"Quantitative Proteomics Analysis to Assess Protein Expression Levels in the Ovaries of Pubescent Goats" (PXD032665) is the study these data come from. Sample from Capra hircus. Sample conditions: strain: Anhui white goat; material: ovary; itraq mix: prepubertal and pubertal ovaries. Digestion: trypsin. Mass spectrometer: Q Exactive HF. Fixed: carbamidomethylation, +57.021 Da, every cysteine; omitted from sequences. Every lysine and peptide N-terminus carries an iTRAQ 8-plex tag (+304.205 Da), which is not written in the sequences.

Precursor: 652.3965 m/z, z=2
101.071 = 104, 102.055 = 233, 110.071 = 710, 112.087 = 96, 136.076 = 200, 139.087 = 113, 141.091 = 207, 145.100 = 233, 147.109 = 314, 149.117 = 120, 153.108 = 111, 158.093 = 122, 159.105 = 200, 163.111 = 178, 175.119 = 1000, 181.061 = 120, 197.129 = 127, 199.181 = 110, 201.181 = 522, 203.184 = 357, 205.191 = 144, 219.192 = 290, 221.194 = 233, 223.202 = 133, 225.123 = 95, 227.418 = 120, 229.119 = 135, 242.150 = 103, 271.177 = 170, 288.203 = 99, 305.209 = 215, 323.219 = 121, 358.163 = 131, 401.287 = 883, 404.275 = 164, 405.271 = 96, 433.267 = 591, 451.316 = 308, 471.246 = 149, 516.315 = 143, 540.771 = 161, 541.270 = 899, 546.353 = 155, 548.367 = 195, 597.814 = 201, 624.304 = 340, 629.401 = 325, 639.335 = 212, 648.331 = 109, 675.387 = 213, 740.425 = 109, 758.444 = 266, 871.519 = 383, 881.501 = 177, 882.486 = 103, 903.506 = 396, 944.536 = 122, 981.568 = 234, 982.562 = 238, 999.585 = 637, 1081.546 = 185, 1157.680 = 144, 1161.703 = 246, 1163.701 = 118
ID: QIELDLLR
How sure: firm, 99%
Modified residues: only the fixed ones; Elemental formula: C51[13C]7H102N15[15N]O17; Precursor error: -2.3 ppm; Intensity explained: 40%; Bond coverage: 7 of 7; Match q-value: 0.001; Stretches of unproven order: none
Peak assignments: 175.119 is y1, 288.203 is y2, 401.287 is y3, 516.315 is y4, 629.401 is y5, 758.444 is y6, 871.519 is y7, 433.267 is b1, 546.353 is b2, 675.387 is b3, 903.506 is b5, 158.093 is y1-NH3, 271.177 is y2-NH3, 740.425 is y6-H2O, 999.585 is b6-NH3, 405.271 is a1, 358.163 is ELD internal, 471.246 is IELD internal, 101.071 is imm. Q, 102.055 is imm. E, 112.087 is imm. R-NH3